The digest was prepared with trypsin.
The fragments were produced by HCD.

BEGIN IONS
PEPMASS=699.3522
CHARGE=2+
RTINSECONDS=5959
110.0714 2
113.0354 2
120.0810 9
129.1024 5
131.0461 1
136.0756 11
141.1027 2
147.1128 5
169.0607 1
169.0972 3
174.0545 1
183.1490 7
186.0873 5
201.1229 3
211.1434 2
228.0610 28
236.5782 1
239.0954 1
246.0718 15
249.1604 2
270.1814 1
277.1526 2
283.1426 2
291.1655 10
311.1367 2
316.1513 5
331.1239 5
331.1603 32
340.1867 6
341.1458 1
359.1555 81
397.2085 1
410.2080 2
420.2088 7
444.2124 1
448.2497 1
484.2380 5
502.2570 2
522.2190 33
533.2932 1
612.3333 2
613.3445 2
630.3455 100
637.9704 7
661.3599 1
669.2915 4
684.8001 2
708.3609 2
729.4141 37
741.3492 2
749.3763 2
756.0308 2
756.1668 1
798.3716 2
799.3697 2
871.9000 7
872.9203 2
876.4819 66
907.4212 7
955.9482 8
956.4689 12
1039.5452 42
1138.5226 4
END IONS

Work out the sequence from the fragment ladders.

The neutral mass is 1396.690 Da for the 2+ precursor at m/z 699.3522.

Stepping through the y ions from the C-terminus, beginning from water plus a proton (19.018):
y1 147.1128: +128.0950 = K
y3 291.1655: +144.0527 = a gap, perhaps G + S
y4 420.2088: +129.0433 = E
y5 533.2932: +113.0844 = L/I
y6 630.3455: +97.0523 = P
y7 729.4141: +99.0686 = V
y8 876.4819: +147.0678 = F
y9 1039.5452: +163.0633 = Y
Remaining mass between the last y ion and MH+: 358.15 = a gap that this step does not resolve

In the b series, reading runs from the N-terminus and begins at a proton (1.007):
b1 131.0461: +130.0388 = S with the terminal +43.01
b2 246.0718: +115.0257 = D
b3 359.1555: +113.0837 = L/I
b4 522.2190: +163.0635 = Y
b5 669.2915: +147.0725 = F

Partial sequence: (carb)-SDLYFVPLE<gap 144.0527>K. Mass does not tell L from I, so L stands for either.

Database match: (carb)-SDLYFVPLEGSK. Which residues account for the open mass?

GS accounts for the 144.0527 gap (calc. 144.053).
Peptide mass: 1396.687 Da (calculated).

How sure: near certain
Peak identities:
120.0810,immonium F
129.1024,y1-H2O
131.0461,b1
136.0756,immonium Y
147.1128,y1
183.1490,int(PL-CO)
211.1434,int(PL)
228.0610,b2-H2O
246.0718,b2
249.1604,int(LY-CO)
277.1526,int(LY)
283.1426,int(YF-CO)
291.1655,y3
311.1367,int(YF)
331.1603,a3
340.1867,int(PLE)
341.1458,b3-H2O
359.1555,b3
397.2085,int(PLEG)
410.2080,int(YFV)
420.2088,y4
484.2380,int(PLEGS)
522.2190,b4
533.2932,y5
612.3333,y6-H2O
630.3455,y6
669.2915,b5
729.4141,y7
876.4819,y8
1039.5452,y9